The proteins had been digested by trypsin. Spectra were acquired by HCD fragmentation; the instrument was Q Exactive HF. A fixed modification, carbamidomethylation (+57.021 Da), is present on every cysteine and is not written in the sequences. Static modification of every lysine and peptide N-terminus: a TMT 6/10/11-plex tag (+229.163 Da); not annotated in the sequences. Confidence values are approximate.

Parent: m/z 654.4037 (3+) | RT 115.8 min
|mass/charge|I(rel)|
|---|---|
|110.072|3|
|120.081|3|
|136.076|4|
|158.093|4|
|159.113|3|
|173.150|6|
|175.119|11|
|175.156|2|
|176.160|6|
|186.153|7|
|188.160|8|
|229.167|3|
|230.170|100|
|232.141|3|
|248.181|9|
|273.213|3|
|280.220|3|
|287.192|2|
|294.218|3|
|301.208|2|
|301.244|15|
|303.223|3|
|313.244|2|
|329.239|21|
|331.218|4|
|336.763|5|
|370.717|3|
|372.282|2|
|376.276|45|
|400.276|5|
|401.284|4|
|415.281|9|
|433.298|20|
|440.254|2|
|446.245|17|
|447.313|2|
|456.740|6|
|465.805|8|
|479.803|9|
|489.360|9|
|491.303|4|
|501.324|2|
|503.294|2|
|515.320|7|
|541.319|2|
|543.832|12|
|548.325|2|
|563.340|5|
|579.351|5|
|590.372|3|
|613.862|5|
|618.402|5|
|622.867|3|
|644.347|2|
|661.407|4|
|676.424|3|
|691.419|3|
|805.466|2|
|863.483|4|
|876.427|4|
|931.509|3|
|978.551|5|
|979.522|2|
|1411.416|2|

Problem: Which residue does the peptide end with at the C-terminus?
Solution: K = lysine.

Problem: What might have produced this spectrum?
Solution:
1. KLEEAGASVELK (firm)

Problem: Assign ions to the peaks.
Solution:
whole tag	230.170
b1(2+)	294.218
y1	376.276
b3(2+)	415.281
b4(2+)	479.803
y2	489.360
b5(2+)	515.320
b6(2+)	543.832
b7(2+)	579.351
b8-H2O(2+)	613.862
y3	618.402
b8(2+)	622.867

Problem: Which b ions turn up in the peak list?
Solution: b1, b3, b4, b5, b6, b7 and b8.